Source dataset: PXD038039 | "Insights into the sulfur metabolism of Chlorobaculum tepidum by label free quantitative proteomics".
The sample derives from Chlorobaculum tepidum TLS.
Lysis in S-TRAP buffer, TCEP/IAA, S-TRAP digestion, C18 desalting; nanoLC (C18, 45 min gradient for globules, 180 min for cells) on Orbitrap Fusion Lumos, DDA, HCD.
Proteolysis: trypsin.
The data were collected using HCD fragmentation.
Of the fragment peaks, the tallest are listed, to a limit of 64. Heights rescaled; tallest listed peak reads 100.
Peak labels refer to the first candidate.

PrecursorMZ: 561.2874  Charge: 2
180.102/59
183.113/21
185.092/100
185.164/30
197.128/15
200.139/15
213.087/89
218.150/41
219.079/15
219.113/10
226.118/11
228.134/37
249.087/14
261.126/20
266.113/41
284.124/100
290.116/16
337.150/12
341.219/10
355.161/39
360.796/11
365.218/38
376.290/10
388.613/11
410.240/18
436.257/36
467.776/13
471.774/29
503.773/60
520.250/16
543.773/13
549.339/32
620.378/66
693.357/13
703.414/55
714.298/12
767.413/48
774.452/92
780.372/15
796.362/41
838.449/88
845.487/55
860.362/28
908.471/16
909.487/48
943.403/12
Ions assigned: 185.09 (a2+) | 200.14 (y2-H2O+) | 213.09 (b2+) | 218.15 (y2+) | 219.08 (int AM(ox)) | 219.11 (int AF) | 266.11 (b3-H2O+) | 284.12 (b3+) | 290.12 (int AAM(ox)) | 337.15 (b4-H2O+) | 355.16 (b4+) | 365.22 (y3+) | 436.26 (y4+) | 471.77 (y10-CH4SO++) | 503.77 (y10++) | 549.34 (y5+) | 620.38 (y6+) | 693.36 (b8-CH4SO+) | 703.41 (y7-CH4SO+) | 767.41 (y7+) | 774.45 (y8-CH4SO+) | 838.45 (y8+) | 845.49 (y9-CH4SO+) | 909.49 (y9+)
Suggested sequence: DPAAM(ox)ALAFAK (99%)
Elemental formula: C50H80N12O15S
Calculated mass: 1120.5587 Da
Mass error: +1.4 ppm
Intensity explained: 72%
Cleavages seen: 9 of 10
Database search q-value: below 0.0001
Precursor neutral mass: 1120.560 Da
Residues whose order the peaks leave open: A10-K11